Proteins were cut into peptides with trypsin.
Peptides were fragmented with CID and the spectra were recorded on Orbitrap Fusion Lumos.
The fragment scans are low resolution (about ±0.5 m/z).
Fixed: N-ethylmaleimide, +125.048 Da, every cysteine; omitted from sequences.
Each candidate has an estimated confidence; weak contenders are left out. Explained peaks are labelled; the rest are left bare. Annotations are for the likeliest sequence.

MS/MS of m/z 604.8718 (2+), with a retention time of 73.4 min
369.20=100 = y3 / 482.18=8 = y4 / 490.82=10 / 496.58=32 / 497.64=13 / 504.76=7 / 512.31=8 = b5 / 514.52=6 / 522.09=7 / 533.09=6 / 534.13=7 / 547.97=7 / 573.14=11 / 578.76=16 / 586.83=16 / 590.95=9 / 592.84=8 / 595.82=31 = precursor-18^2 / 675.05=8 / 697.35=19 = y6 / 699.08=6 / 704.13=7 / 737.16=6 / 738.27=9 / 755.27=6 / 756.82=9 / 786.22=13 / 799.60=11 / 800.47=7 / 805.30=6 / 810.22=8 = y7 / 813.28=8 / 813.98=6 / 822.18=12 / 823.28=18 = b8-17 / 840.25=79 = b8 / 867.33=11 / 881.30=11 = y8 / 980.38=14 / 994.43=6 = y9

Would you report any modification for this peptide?
No, none to report.

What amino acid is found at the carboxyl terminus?
Residue: arginine (R).

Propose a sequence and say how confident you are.
TLIAITNLPPR
Match confidence: 99%

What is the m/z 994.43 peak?
At m/z 994.43: y9, corresponding to the last 9 residues (IAITNLPPR), charge 1+.

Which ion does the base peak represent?
m/z 369.20 is due to y3, that is, the last 3 residues (PPR), charge 1+.

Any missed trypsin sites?
None.